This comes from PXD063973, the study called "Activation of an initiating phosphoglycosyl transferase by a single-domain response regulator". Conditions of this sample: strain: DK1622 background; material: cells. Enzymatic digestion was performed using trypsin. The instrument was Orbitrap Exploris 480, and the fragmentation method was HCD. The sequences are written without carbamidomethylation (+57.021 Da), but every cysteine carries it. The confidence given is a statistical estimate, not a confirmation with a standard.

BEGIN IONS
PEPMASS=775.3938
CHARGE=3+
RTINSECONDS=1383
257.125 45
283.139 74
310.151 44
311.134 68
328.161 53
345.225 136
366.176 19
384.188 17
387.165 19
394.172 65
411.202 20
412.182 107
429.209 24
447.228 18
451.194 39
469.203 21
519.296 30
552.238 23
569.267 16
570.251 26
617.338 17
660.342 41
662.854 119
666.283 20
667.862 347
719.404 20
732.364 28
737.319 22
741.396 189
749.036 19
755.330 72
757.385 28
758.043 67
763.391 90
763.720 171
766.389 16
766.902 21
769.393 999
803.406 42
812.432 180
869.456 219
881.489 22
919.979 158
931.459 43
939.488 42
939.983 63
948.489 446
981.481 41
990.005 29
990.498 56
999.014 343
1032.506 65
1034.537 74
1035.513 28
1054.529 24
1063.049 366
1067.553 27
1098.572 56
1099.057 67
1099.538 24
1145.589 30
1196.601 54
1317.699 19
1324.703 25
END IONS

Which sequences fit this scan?
- QAGATGTNAAFPAERPNPLDAVR - confident

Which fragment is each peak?
769.393 prec-H2O+++; 948.489 y18++; 1063.049 y21++; 667.862 y12++; 999.014 y19++; 869.456 y16++; 741.396 y13++; 812.432 y15++; 919.979 y17++; 345.225 y3; 412.182 b5-NH3; 1034.537 y20++; 755.330 b9-NH3; 311.134 b4-NH3; 939.983 y18-NH3++; 990.498 y19-H2O++ iso1; 1098.572 y22++; 328.161 b4; 257.125 b3; 310.151 b4-H2O; 939.488 y18-H2O++; 981.481 b20-H2O++; 519.296 y9++; 990.005 y19-H2O++; 570.251 b7-NH3; 429.209 b5; 1054.529 y21-NH3++; 881.489 y8; 469.203 b6-NH3; 411.202 b5-H2O; 1317.699 y12-NH3; 569.267 b7-H2O
Probable co-eluting peptide: EAGFLTQADGISANR (2+, m/z 775.38): 447.228 y4; 617.338 y6; 732.364 y7; 803.406 y8; 931.459 y9; 1032.506 y10; 1145.589 y11